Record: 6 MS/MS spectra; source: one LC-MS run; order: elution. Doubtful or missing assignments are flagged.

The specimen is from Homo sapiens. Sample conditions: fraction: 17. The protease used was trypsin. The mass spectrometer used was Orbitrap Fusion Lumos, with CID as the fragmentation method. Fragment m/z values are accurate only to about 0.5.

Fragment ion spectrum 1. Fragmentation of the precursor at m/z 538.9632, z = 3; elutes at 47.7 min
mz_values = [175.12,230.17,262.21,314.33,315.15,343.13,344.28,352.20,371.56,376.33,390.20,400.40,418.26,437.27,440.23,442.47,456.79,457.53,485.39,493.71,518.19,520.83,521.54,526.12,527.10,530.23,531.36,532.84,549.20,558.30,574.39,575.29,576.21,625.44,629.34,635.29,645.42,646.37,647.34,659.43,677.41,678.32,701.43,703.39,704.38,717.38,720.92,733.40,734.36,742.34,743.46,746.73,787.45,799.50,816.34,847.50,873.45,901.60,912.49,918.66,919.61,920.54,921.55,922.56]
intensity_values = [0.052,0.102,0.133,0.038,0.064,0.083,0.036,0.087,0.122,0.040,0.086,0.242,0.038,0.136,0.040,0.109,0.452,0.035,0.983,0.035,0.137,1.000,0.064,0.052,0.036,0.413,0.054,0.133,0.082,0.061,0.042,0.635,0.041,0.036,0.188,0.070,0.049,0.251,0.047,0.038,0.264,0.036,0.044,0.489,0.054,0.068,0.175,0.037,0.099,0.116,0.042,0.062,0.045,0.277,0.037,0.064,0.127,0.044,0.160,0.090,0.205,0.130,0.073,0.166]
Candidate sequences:
* [TMT6plex]-N[Deamidated]GQVIGIGAGQQSR 85%
* [TMT6plex]-NGQ[Deamidated]VIGIGAGQQSR 10%
Same sequence; the site is what is uncertain.
Annotation, assuming the first:
175.12  y1 +R
262.21  y2 +S
390.20  y3 +Q
518.19  y4 +Q
575.29  y5 +G
646.37  y6 +A
703.39  y7 +G
352.20  y7^2
816.34  y8 +I
873.45  y9 +G
437.27  y9^2
493.71  y10^2 +I
530.23  b3 +[TMT6plex]-N[Deamidated]GQ
629.34  b4 +V
742.34  b5 +I
799.50  b6 +G
912.49  b7 +I
456.79  b7^2
485.39  b8^2 +G
520.83  b9^2 +A
549.20  b10^2 +G
677.41  b12^2 +QQ
720.92  b13^2 +S
558.30  y5-NH3
343.13  y7-H2O^2
531.36  b3 iso1
576.21  y5 iso1
647.34  y6 iso1
704.38  y7 iso1
743.46  b5 iso1

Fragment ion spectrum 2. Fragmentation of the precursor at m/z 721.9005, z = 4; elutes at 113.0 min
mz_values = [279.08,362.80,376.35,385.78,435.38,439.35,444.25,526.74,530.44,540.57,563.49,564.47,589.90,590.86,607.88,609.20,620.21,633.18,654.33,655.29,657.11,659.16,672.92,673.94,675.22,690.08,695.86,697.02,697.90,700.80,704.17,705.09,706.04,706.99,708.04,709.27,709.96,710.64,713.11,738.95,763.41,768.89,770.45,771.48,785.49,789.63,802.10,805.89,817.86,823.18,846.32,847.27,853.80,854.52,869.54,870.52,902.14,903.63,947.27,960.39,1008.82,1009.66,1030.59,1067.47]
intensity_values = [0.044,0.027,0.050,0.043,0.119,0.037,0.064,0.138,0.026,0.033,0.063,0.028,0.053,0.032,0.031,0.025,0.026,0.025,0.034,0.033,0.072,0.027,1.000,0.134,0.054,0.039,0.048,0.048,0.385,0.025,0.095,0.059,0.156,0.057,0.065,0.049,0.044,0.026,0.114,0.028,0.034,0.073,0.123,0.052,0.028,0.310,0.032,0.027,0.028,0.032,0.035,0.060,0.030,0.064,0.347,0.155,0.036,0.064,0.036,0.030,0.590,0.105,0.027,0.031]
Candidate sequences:
* [TMT6plex]-QQNGIVPIVEPEILPDGDHDLK[TMT6plex] 90%
Annotation:
376.35  y1 +K[TMT6plex]
789.63  y12^2
526.74  y12^3
903.63  y14^2 +VE
1008.82  y16^2 +PI
672.92  y16^3
706.04  y17^3 +V
770.45  b5
869.54  b6 +V
435.38  b6^2
771.48  b5 iso1
870.52  b6 iso1

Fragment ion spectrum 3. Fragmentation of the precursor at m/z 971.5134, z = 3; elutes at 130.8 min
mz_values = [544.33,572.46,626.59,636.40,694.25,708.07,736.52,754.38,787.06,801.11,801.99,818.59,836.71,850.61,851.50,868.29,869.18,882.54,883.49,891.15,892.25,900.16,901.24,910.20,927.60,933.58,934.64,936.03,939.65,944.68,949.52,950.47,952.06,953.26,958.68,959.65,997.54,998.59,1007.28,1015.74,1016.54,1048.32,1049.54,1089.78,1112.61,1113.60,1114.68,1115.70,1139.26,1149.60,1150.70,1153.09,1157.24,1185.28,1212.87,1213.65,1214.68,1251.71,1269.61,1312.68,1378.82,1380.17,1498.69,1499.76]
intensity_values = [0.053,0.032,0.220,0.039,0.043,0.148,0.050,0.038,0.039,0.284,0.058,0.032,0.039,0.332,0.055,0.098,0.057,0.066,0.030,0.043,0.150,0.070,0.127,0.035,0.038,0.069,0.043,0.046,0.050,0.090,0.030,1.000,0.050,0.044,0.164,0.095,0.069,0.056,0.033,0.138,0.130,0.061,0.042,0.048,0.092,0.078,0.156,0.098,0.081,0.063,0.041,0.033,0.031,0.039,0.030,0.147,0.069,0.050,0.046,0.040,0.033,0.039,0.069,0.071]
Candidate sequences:
* [TMT6plex]-SINPLGGFVHYGEVTN[Deamidated]DFVM[Oxidation]LK[TMT6plex] 98%
Annotation:
636.40  y3 +M[Oxidation]LK[TMT6plex]
882.54  y5 +FV
1112.61  y7 +N[Deamidated]D
1213.65  y8 +T
1312.68  y9 +V
1498.69  y11 +GE
900.16  y13^2 +HY
1185.28  y19^2
544.33  b3 +[TMT6plex]-SIN
754.38  b5 +PL
1114.68  b9
1251.71  b10 +H
626.59  b10^2
708.07  b11^2 +Y
801.11  b13^2 +GE
850.61  b14^2 +V
901.24  b15^2 +T
958.68  b16^2 +N[Deamidated]
1139.26  b19^2 +DFV
892.25  b15-H2O^2
950.47  b16-NH3^2
1015.74  b8 or b17^2
883.49  y5 iso1
1113.60  y7 iso1
1115.70  b9 iso1
1214.68  y8 iso1
1499.76  y11 iso1

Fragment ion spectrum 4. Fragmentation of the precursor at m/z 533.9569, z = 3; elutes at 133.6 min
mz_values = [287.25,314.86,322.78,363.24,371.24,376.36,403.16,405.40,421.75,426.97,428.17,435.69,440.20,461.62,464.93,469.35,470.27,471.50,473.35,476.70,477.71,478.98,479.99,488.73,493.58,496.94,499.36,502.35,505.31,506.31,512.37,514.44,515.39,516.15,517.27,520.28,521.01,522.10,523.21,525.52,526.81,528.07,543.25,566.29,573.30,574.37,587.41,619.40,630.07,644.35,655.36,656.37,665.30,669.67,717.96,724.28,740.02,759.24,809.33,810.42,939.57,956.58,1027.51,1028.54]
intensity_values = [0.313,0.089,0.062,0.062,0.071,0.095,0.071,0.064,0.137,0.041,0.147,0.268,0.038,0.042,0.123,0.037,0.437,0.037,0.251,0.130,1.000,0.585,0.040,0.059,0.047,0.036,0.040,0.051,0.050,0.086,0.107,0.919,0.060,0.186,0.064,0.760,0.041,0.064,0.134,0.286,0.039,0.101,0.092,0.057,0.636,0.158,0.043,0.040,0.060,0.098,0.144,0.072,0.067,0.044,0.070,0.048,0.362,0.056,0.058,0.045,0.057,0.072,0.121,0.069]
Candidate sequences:
* [TMT6plex]-FFMPGFAPLTSR 99%
Annotation:
363.24  y3 +TSR
573.30  y5 +PL
287.25  y5^2
644.35  y6 +A
322.78  y6^2
473.35  y9^2 +PGF
655.36  b3 +[TMT6plex]-FFM
809.33  b5 +PG
956.58  b6 +F
478.98  b6^2
1027.51  b7 +A
514.44  b7^2
619.40  b9^2 +PL
506.31  b2-H2O
528.07  p-H2O^3
574.37  y5 iso1
656.37  b3 iso1
1028.54  b7 iso1

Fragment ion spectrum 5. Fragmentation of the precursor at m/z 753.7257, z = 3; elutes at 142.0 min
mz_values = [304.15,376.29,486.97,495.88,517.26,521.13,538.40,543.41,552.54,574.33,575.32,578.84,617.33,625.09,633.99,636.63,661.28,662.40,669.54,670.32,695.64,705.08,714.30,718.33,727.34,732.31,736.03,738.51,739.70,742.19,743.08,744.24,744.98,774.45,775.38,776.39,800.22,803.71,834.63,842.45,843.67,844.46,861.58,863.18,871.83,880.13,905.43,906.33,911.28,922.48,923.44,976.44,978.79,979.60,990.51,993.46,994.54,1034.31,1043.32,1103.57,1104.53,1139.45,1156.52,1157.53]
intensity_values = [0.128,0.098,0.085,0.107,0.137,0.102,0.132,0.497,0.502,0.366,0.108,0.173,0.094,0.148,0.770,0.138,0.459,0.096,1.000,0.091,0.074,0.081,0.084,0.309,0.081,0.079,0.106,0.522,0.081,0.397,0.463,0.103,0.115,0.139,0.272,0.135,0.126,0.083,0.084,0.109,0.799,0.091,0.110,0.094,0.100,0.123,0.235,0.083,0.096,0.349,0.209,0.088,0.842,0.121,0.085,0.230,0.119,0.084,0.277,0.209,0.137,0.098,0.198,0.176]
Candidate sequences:
* [TMT6plex]-QW[Trp->Kynurenin]LIDTLYAFNSGNVER 80%
Annotation:
304.15  y2 +ER
517.26  y4 +NV
574.33  y5 +G
661.28  y6 +S
775.38  y7 +N
922.48  y8 +F
993.46  y9 +A
1156.52  y10 +Y
578.84  y10^2
774.45  b4
990.51  b6 +DT
1103.57  b7 +L
552.54  b7^2
633.99  b8^2 +Y
669.54  b9^2 +A
743.08  b10^2 +F
843.67  b12^2 +NS
978.79  b15^2 +GNV
1043.32  b16^2 +E
905.43  y8-NH3
976.44  y9-NH3
1139.45  y10-NH3
800.22  y14^2 or b11^2
575.32  y5 iso1
662.40  y6 iso1
776.39  y7 iso1
906.33  y8-NH3 iso1
923.44  y8 iso1
994.54  y9 iso1
1104.53  b7 iso1
1157.53  y10 iso1

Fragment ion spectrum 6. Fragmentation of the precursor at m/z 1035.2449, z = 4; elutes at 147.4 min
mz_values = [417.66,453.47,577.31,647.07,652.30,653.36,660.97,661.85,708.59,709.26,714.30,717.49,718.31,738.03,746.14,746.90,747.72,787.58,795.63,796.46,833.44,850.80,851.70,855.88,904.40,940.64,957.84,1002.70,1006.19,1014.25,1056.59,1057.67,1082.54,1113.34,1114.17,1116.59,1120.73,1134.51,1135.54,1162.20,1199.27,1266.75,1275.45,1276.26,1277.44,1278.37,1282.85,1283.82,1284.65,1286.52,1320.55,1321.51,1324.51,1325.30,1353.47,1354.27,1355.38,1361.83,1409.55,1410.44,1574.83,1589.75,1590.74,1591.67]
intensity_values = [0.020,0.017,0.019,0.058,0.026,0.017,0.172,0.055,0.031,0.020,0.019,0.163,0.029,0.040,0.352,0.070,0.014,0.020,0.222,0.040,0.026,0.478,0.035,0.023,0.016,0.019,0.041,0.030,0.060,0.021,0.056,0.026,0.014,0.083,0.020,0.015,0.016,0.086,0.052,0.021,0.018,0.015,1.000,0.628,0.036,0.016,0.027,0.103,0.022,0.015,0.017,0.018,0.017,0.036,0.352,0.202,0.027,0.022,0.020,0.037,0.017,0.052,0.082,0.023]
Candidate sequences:
* [TMT6plex]-EAM[Oxidation]QQADDWLGVPQVITPEEIIHPDVDEHSVMTY 90%
Annotation:
647.07  y11^2
1006.19  y17^2
1056.59  y18^2 +T
1275.45  y22^2
850.80  y22^3
1353.47  y24^2 +GV
833.44  b5
1134.51  b8 +ADD
660.97  b9^2 +W
717.49  b10^2 +L
746.14  b11^2 +G
1589.75  b12 +V
795.63  b12^2
1113.34  b18^2 or y19^2
1135.54  b8 iso1